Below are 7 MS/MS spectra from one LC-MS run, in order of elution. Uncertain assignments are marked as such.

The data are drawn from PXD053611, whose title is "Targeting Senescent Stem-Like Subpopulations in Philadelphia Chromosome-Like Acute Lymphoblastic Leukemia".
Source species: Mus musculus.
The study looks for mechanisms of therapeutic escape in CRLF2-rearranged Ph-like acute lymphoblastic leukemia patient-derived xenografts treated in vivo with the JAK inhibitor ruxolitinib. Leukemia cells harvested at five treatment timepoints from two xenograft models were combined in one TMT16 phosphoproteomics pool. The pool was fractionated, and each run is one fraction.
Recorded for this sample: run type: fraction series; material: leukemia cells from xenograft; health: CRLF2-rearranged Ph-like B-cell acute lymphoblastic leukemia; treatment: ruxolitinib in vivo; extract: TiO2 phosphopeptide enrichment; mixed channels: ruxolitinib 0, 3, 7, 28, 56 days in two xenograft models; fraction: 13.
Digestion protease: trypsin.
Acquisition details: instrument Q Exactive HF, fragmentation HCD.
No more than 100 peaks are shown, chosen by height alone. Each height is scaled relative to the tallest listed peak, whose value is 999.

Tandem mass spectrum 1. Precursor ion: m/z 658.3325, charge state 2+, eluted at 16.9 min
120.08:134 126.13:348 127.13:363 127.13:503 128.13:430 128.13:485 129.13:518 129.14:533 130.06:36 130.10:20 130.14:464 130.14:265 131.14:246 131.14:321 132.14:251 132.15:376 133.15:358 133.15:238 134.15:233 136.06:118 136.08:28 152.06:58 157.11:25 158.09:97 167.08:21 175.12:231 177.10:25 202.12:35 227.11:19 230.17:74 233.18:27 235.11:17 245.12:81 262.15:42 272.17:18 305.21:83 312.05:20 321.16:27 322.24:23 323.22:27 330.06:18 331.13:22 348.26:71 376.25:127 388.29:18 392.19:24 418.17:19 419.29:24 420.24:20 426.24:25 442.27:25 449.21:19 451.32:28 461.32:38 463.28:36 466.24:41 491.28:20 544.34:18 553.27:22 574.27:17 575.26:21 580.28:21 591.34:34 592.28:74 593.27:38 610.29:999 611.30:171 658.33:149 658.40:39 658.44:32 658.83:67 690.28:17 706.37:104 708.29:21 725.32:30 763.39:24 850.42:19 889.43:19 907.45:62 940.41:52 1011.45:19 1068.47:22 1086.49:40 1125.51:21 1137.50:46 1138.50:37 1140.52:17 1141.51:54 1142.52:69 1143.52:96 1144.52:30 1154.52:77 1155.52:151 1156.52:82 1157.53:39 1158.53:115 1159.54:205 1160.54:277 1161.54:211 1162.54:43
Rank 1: [+304.2071]-ASQDGSGFSR (confidence 99%)
Precursor error: +1.2 ppm
Residues the ladder does not order: none
Peak labels:
120.08 Imm-F
126.13 tag reporter
127.13 tag reporter
127.13 tag reporter
128.13 tag reporter
128.13 tag reporter
129.13 tag reporter
129.14 tag reporter
130.14 tag reporter
130.14 tag reporter
131.14 tag reporter
131.14 tag reporter
132.14 tag reporter
132.15 tag reporter
133.15 tag reporter
133.15 tag reporter
134.15 tag reporter
157.11 y1-H2O
158.09 y1-NH3
175.12 y1
235.11 internal FS
245.12 y2-NH3
262.15 y2
305.21 whole tag
331.13 internal SQD
348.26 a1
376.25 b1
392.19 y3-NH3
449.21 y4-NH3
463.28 b2
466.24 y4
553.27 y5
591.34 b3
592.28 y6-H2O
593.27 y6-NH3
610.29 y6
611.30 y6+i
658.33 parent(2+)
658.83 parent(2+)+i
706.37 b4
708.29 y7-NH3
725.32 y7
763.39 b5
850.42 b6
889.43 b7-H2O
907.45 b7
940.41 y9

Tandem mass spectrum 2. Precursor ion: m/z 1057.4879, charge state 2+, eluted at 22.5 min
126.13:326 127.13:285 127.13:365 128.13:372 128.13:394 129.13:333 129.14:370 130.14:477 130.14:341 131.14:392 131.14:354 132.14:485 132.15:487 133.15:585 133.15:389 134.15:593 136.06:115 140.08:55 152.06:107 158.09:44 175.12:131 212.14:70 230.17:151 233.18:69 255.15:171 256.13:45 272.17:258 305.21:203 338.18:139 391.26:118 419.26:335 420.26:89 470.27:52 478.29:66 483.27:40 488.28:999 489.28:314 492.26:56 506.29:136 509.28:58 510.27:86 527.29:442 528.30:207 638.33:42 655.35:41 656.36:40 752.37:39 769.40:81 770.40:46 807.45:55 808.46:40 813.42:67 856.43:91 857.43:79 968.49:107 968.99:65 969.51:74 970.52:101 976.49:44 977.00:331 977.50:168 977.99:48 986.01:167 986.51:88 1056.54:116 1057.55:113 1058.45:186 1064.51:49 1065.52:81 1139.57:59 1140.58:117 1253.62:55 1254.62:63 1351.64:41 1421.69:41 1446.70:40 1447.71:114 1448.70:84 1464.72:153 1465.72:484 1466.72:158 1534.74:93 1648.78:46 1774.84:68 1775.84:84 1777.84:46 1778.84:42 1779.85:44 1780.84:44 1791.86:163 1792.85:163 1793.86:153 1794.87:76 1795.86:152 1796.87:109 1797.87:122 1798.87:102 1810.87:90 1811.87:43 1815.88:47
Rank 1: [+304.2071]-NSPNNM[+15.9949]S[+79.9663]LSNQPGTPR (confidence 90%); or [+304.2071]-NS[+79.9663]PNNM[+15.9949]SLSNQPGTPR (confidence 10%)
The fragments leave the site open.
Precursor error: +1.3 ppm
Residues the ladder does not order: P3-S7, P12-T14
Peak labels (best match):
126.13 tag reporter
127.13 tag reporter
127.13 tag reporter
128.13 tag reporter
128.13 tag reporter
129.13 tag reporter
129.14 tag reporter
130.14 tag reporter
130.14 tag reporter
131.14 tag reporter
131.14 tag reporter
132.14 tag reporter
132.15 tag reporter
133.15 tag reporter
133.15 tag reporter
134.15 tag reporter
158.09 y1-NH3
175.12 y1
255.15 y2-NH3
256.13 internal PGT
272.17 y2
305.21 whole tag
391.26 a1
419.26 b1
420.26 b1+i
478.29 a2
488.28 b2-H2O
489.28 b2-H2O+i
506.29 b2
509.28 y5-H2O
510.27 y5-NH3
527.29 y5
528.30 y5+i
638.33 y6-NH3
655.35 y6
752.37 y7-NH3
769.40 y7
770.40 y7+i
813.42 b5-H2O
856.43 y8
857.43 y8+i
969.51 y9

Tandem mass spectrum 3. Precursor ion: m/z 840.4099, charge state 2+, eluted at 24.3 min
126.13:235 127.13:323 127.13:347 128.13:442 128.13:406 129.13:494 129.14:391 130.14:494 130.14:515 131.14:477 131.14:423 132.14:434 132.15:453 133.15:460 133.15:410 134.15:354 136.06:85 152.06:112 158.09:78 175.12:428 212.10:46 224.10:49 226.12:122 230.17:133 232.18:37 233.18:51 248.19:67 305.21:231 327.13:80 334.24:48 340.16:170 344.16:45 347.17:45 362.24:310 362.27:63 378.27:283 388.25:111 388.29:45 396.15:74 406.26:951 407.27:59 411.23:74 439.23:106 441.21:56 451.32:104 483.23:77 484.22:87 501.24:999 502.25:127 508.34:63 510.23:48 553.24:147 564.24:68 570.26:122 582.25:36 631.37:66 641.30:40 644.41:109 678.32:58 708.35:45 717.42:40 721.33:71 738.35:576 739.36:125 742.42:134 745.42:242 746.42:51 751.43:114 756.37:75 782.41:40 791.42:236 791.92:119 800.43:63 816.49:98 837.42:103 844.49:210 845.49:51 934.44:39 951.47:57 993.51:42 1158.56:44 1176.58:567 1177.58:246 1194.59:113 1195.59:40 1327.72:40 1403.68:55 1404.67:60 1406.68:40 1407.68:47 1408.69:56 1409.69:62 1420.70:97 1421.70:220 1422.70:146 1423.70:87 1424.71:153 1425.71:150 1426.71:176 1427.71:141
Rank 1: [+304.2071]-TPQNVPAS[+79.9663]PGGDR (confidence 99%)
Precursor error: +3.1 ppm
Residues the ladder does not order: P2-Q3, P6-S8, P9-G10, G11-D12
Peak labels:
126.13 tag reporter
127.13 tag reporter
127.13 tag reporter
128.13 tag reporter
128.13 tag reporter
129.13 tag reporter
129.14 tag reporter
130.14 tag reporter
130.14 tag reporter
131.14 tag reporter
131.14 tag reporter
132.14 tag reporter
132.15 tag reporter
133.15 tag reporter
133.15 tag reporter
134.15 tag reporter
158.09 y1-NH3
175.12 y1
212.10 internal PGG
226.12 internal PQ
305.21 whole tag
327.13 internal PGGD
340.16 internal PQN
347.17 y3
378.27 a1
406.26 b1
407.27 b1+i
439.23 internal PQNV
483.23 y5-H2O
484.22 y5-NH3
501.24 y5
502.25 y5+i
570.26 y6-H3PO4
631.37 b3
641.30 y7-H3PO4
717.42 a4
738.35 y8-H3PO4
739.36 y8-H3PO4+i
745.42 b4
746.42 b4+i
791.42 parent-H3PO4(2+)
791.92 parent-H3PO4(2+)+i
816.49 a5
837.42 y9-H3PO4
844.49 b5
845.49 b5+i
951.47 y10-H3PO4
1176.58 y12-H3PO4
1177.58 y12-H3PO4+i

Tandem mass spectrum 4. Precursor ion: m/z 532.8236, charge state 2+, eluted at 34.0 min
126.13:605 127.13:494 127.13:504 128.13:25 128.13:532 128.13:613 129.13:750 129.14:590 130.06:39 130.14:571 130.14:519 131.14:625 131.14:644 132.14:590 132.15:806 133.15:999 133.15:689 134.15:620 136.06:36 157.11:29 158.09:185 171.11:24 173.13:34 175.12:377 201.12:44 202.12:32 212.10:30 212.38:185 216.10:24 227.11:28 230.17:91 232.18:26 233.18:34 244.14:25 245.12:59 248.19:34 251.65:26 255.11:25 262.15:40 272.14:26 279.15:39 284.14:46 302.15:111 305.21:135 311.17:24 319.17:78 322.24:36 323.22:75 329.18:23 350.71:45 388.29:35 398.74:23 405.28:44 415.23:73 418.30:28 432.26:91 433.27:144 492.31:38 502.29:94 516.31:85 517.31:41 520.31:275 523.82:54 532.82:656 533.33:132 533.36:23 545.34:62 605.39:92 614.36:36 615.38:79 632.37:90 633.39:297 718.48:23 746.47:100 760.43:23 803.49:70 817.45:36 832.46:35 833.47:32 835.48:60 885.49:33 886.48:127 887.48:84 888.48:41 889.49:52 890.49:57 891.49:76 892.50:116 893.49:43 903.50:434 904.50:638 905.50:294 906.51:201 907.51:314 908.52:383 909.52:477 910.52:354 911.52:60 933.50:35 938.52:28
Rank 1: [+304.2071]-QSLLGSR (confidence 99%)
Precursor error: +1.5 ppm
Residues the ladder does not order: none
Peak labels:
126.13 tag reporter
127.13 tag reporter
127.13 tag reporter
128.13 tag reporter
128.13 tag reporter
128.13 tag reporter
129.13 tag reporter
129.14 tag reporter
130.14 tag reporter
130.14 tag reporter
131.14 tag reporter
131.14 tag reporter
132.14 tag reporter
132.15 tag reporter
133.15 tag reporter
133.15 tag reporter
134.15 tag reporter
157.11 y1-H2O
158.09 y1-NH3
175.12 y1
244.14 y2-H2O
245.12 y2-NH3
262.15 y2
302.15 y3-NH3
305.21 whole tag
319.17 y3
405.28 a1
415.23 y4-NH3
432.26 y4
433.27 b1
492.31 a2
502.29 b2-H2O
520.31 b2
523.82 parent-H2O(2+)
532.82 parent(2+)
533.33 parent(2+)+i
545.34 y5
605.39 a3
614.36 y6-H2O
615.38 b3-H2O
632.37 y6
633.39 b3
718.48 a4
746.47 b4
803.49 b5

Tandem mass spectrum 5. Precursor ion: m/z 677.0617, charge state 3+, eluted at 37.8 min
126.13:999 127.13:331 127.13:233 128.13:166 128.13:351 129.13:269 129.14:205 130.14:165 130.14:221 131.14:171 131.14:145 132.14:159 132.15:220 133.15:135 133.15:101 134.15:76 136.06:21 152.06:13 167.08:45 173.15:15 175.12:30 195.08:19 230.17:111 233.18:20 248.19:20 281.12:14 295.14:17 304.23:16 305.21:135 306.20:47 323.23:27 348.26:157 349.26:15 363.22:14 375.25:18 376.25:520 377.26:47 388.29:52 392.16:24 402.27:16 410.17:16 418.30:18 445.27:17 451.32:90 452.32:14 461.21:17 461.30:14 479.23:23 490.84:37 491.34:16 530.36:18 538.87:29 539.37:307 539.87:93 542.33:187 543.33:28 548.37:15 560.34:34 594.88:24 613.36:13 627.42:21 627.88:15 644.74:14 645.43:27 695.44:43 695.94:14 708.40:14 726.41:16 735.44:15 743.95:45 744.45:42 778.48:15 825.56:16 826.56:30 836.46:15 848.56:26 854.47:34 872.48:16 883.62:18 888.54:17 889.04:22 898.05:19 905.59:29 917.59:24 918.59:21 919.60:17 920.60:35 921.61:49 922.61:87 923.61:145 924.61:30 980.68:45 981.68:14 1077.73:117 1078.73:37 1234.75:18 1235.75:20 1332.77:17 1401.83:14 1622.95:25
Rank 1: [+304.2071]-APS[+79.9663]PSQPPK[+304.2071]K[+304.2071] (confidence 98%)
Precursor error: +2.1 ppm
Residues the ladder does not order: P2-S3, P4-Q6
Peak labels:
126.13 tag reporter
127.13 tag reporter
127.13 tag reporter
128.13 tag reporter
128.13 tag reporter
129.13 tag reporter
129.14 tag reporter
130.14 tag reporter
130.14 tag reporter
131.14 tag reporter
131.14 tag reporter
132.14 tag reporter
132.15 tag reporter
133.15 tag reporter
133.15 tag reporter
134.15 tag reporter
305.21 whole tag
348.26 a1
349.26 a1+i
376.25 b1
377.26 b1+i
451.32 y1
452.32 y1+i
490.84 y3(2+)
491.34 y3(2+)+i
530.36 internal PK[+304.2071]
539.37 y4(2+)
539.87 y4(2+)+i
542.33 b3-H3PO4
543.33 b3-H3PO4+i
594.88 y5-NH3(2+)
627.42 internal PPK[+304.2071]
695.44 y7(2+)
695.94 y7(2+)+i
726.41 b5-H3PO4
778.48 y9-H3PO4(2+)
854.47 b6-H3PO4
883.62 y2
980.68 y3
981.68 y3+i
1077.73 y4
1078.73 y4+i

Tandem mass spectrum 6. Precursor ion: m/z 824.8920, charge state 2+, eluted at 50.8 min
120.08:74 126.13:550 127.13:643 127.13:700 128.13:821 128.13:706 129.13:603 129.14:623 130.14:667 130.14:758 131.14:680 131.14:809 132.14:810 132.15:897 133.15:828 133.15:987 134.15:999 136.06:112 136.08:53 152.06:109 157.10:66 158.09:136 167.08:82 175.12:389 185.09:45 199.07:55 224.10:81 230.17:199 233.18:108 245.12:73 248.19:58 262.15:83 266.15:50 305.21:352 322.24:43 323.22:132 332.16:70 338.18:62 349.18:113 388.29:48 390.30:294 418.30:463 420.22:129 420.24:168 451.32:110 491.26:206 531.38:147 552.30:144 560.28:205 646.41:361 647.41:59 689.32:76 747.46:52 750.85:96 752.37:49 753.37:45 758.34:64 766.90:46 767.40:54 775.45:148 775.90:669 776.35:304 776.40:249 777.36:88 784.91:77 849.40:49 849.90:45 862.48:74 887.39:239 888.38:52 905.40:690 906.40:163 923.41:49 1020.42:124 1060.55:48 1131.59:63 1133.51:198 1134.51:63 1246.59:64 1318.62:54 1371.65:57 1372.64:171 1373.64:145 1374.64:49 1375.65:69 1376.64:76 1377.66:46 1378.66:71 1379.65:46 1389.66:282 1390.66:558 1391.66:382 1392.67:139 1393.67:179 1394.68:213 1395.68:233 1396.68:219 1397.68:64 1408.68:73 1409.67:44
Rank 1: [+304.2071]-LLDESES[+79.9663]AASSR (confidence 99%)
Precursor error: +1.0 ppm
Residues the ladder does not order: E6-S7
Peak labels:
126.13 tag reporter
127.13 tag reporter
127.13 tag reporter
128.13 tag reporter
128.13 tag reporter
129.13 tag reporter
129.14 tag reporter
130.14 tag reporter
130.14 tag reporter
131.14 tag reporter
131.14 tag reporter
132.14 tag reporter
132.15 tag reporter
133.15 tag reporter
133.15 tag reporter
134.15 tag reporter
158.09 y1-NH3
175.12 y1
245.12 y2-NH3
262.15 y2
305.21 whole tag
332.16 y3-NH3
349.18 y3
390.30 a1
418.30 b1
420.22 y4
491.26 y5
531.38 b2
560.28 y6-H3PO4
646.41 b3
647.41 b3+i
689.32 y7-H3PO4
747.46 a4
775.45 b4
775.90 parent-H3PO4(2+)
776.35 y8-H3PO4
776.40 parent-H3PO4(2+)+i
777.36 y8-H3PO4+i
862.48 b5
905.40 y9-H3PO4
906.40 y9-H3PO4+i
1020.42 y10-H3PO4
1060.55 b7-H3PO4
1131.59 b8-H3PO4
1133.51 y11-H3PO4
1134.51 y11-H3PO4+i

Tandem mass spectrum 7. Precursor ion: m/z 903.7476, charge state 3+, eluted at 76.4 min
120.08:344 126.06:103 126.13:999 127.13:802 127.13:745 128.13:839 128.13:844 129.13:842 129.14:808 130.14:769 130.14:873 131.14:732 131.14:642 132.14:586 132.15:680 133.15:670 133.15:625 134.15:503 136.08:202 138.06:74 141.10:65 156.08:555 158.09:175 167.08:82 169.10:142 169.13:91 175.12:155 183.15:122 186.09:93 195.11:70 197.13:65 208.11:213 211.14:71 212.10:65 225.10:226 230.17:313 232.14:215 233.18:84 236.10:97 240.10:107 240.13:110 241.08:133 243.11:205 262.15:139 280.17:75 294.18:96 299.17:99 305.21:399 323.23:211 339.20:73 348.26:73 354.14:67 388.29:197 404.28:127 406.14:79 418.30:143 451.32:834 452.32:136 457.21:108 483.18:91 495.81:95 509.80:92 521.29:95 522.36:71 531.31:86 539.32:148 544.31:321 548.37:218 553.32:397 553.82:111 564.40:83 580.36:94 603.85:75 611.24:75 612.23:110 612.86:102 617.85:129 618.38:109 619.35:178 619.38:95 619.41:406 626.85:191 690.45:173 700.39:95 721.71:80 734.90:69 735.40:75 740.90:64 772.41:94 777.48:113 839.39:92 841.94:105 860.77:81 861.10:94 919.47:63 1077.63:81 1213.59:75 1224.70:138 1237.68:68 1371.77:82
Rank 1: [+304.2071]-RALASNTSFFS[+79.9663]GC[+57.0215]SPIQEESH (confidence 70%); or [+304.2071]-RALASNTS[+79.9663]FFSGC[+57.0215]SPIQEESH (confidence 10%); or [+304.2071]-RALASNTSFFSGC[+57.0215]S[+79.9663]PIQEESH (confidence 5%)
The fragments leave the site open.
Peak labels (best match):
120.08 Imm-F
126.13 tag reporter
127.13 tag reporter
127.13 tag reporter
128.13 tag reporter
128.13 tag reporter
129.13 tag reporter
129.14 tag reporter
130.14 tag reporter
130.14 tag reporter
131.14 tag reporter
131.14 tag reporter
132.14 tag reporter
132.15 tag reporter
133.15 tag reporter
133.15 tag reporter
134.15 tag reporter
156.08 y1
225.10 y2-H2O
243.11 y2
305.21 whole tag
323.23 b3(2+)
339.20 internal PIQ
354.14 y3-H2O
483.18 y4-H2O
509.80 b7(2+)
544.31 b8-H2O(2+)
553.32 b8(2+)
553.82 b8(2+)+i
611.24 y5-H2O
612.23 y5-NH3
617.85 b9-H2O(2+)
626.85 b9(2+)
700.39 b10(2+)
734.90 b11-H3PO4(2+)
735.40 b11-H3PO4(2+)+i
839.39 y7